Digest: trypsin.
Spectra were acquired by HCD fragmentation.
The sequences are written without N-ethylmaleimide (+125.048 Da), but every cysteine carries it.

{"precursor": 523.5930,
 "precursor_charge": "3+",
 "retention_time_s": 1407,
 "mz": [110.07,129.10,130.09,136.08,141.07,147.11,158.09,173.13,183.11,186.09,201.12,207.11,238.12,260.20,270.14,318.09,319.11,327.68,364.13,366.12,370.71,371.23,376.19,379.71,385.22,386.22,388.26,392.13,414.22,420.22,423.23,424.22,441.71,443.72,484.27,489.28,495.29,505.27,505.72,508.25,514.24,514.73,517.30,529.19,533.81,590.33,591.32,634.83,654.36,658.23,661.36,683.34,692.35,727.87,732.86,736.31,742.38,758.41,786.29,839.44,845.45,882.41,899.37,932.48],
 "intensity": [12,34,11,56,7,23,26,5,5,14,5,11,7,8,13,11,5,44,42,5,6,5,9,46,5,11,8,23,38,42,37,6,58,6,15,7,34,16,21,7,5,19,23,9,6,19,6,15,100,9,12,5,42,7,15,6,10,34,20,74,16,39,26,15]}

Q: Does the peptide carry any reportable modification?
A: No reportable modification.

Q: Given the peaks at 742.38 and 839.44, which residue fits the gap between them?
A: Measured gap 97.06 versus residue mass 97.05: a match to proline (P).

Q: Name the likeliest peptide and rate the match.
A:
- NADSDVKPPSGPAASR, secure, 99%

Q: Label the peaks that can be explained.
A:
742.38,y_8
839.44,y_9
420.22,y_9²⁺
484.27,y_10²⁺
533.81,y_11²⁺
591.32,y_12²⁺
634.83,y_13²⁺
692.35,y_14²⁺
727.87,y_15²⁺
186.09,b_2
683.34,y_14-H2O²⁺
158.09,a_2
318.09,internal-DSD
Another precursor seems to contribute: YCHEQLK (2+, m/z 523.24): y_1 147.11, y_2 260.20, y_3 388.26, b_2 392.13, y_4 517.30, b_3 529.19, y_5 654.36, b_4 658.23, b_5 786.29, y_6 882.41, b_6 899.37